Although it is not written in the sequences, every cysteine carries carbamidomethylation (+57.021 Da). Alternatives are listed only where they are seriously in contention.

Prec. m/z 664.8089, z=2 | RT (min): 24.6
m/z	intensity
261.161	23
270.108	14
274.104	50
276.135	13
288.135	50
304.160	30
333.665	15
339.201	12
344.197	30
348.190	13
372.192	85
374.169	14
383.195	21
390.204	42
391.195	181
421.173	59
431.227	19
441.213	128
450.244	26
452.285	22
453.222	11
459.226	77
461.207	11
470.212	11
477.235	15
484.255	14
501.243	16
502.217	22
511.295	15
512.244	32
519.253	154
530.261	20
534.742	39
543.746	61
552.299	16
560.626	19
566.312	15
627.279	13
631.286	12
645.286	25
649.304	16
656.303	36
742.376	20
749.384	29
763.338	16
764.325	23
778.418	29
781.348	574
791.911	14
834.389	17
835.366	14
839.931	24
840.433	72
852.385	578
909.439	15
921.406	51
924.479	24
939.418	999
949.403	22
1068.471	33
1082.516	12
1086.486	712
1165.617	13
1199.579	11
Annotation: 304.160 y_2 | 391.195 y_3 | 519.253 y_4 | 333.665 y_5(2+) | 781.348 y_6 | 852.385 y_7 | 939.418 y_8 | 470.212 y_8(2+) | 1086.486 y_9 | 543.746 y_9(2+) | 1199.579 y_10 | 390.204 b_3 | 477.235 b_4 | 374.169 y_3-NH3 | 501.243 y_4-H2O | 763.338 y_6-H2O | 764.325 y_6-NH3 | 835.366 y_7-NH3 | 461.207 y_8-H2O(2+) | 1068.471 y_9-H2O | 534.742 y_9-H2O(2+) | 372.192 b_3-H2O | 459.226 b_4-H2O | 530.261 b_5-H2O | 645.286 b_6-H2O | 921.406 b_8-NH3 | 656.303 precursor-NH3(2+) | 261.161 int LF | 274.104 int SAD | 276.135 int FQ | 348.190 int LFS | 421.173 int FSAD
Best hit: ELFSADFQSER - very high
Modifications: none; Formula: C58H85N15O21; Monoisotopic mass: 1327.6044 Da; Precursor error: -0.9 ppm; Share of listed intensity explained: 83%; Cleavages seen: 9 of 10

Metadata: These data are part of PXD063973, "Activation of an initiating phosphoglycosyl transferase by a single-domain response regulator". The sample under study is from Myxococcus xanthus DK 1622. Recorded for this sample: strain: DK1622 background; material: cells. Proteolytic enzyme: trypsin. The mass spectrometer used was Orbitrap Exploris 480, with HCD as the fragmentation method.